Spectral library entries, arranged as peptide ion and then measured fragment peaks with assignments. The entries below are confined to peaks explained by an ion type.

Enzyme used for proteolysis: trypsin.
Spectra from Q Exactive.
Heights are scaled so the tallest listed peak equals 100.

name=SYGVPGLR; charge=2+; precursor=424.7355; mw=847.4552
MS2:
mz=598.3695 int=59 (y6)
mz=442.2783 int=64 (y4)
mz=308.1245 int=19 (b3)
mz=271.1774 int=2 (y5++)
mz=268.1653 int=6 (int PGL)
mz=251.1033 int=25 (b2)
mz=223.1082 int=100 (a2)
mz=221.0915 int=3 (int YG)
mz=175.1191 int=16 (y1)
mz=158.0925 int=2 (y1-NH3)
mz=155.0817 int=8 (int PG)
mz=136.0760 int=31 (Y immonium)
Probability: 0.95

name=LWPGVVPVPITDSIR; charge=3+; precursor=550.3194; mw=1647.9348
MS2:
mz=997.5704 int=57 (y9)
mz=801.4471 int=100 (y7)
mz=704.3965 int=12 (y6)
mz=652.3837 int=10 (b6)
mz=591.3112 int=45 (y5)
mz=553.3145 int=4 (b5)
mz=490.2638 int=4 (y4)
mz=450.2728 int=6 (int PGVVP)
mz=401.2278 int=8 (y7++)
mz=375.2350 int=15 (y3)
mz=353.2189 int=25 (int PGVV)
mz=300.1710 int=4 (b2)
mz=272.1764 int=9 (a2)
mz=254.1503 int=33 (int PGV)
mz=211.1444 int=3 (int PI)
mz=197.1285 int=11 (int VP)
mz=183.1497 int=16 (int PI-CO)
mz=175.1191 int=11 (y1)
mz=169.1338 int=7 (int VP-CO)
mz=159.0924 int=4 (W immonium)
mz=155.0818 int=13 (int PG)
Probability: 0.99

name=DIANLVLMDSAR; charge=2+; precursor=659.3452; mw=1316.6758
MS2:
mz=1089.5696 int=24 (y10)
mz=1018.5327 int=23 (y9)
mz=904.4857 int=16 (y8)
mz=791.4037 int=66 (y7)
mz=692.3365 int=69 (y6)
mz=579.2540 int=20 (y5)
mz=527.2803 int=7 (b5)
mz=448.2148 int=10 (y4)
mz=414.1960 int=12 (b4)
mz=397.1708 int=6 (b4-NH3)
mz=333.1871 int=39 (y3)
mz=327.2007 int=6 (int NLV)
mz=300.1544 int=11 (b3)
mz=299.1713 int=14 (int IAN)
mz=229.1176 int=44 (b2)
mz=228.1339 int=9 (int NL)
mz=213.1589 int=6 (int LV)
mz=201.1228 int=100 (a2)
mz=200.1383 int=10 (int NL-CO)
mz=186.0869 int=25 (int AN)
mz=185.1638 int=5 (int LV-CO)
mz=175.1186 int=20 (y1)
mz=158.0924 int=9 (y1-NH3)
Probability: 0.99